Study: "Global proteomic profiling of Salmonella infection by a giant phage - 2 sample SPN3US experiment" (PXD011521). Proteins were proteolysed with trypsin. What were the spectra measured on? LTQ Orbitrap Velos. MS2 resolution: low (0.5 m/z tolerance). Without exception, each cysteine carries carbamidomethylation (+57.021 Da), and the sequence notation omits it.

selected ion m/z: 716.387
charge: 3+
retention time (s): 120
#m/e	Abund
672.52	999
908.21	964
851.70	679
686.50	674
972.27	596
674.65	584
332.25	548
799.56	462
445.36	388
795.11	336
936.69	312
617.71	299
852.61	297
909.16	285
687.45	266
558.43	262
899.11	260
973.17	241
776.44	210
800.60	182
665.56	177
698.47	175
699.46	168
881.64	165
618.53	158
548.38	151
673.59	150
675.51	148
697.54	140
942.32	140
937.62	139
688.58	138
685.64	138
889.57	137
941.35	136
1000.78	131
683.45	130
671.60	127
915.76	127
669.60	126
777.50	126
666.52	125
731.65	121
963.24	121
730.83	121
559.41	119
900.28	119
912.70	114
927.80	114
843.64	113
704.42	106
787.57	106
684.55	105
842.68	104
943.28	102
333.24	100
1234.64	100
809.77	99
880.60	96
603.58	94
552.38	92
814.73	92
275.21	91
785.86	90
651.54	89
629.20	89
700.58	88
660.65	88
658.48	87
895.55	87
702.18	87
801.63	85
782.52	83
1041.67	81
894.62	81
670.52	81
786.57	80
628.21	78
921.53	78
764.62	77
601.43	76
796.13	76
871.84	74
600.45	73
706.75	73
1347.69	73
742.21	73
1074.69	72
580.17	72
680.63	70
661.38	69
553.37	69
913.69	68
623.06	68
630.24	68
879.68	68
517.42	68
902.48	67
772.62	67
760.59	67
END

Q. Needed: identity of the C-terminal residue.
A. It is lysine (K).

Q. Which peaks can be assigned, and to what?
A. y3 +AGK (275.21), y12 (1234.64), y13 +L (1347.69), y13++ (674.65), y14++ +N (731.65), b6 (686.50), b15++ (795.11), b18++ +QRA (972.27), b7-H2O (782.52), b8-H2O (895.55)

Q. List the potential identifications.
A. IETQTLNLFGKQSGAQRAGK
Probability correct: 95%

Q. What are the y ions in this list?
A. y3, y12, y13 and y14.

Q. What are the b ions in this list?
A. b6, b15 and b18.

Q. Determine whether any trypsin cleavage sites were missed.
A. The count is 2, after K11 and R17.

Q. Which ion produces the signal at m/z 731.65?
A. The peak at m/z 731.65 is y14++: the last 14 residues (NLFGKQSGAQRAGK), charge 2+.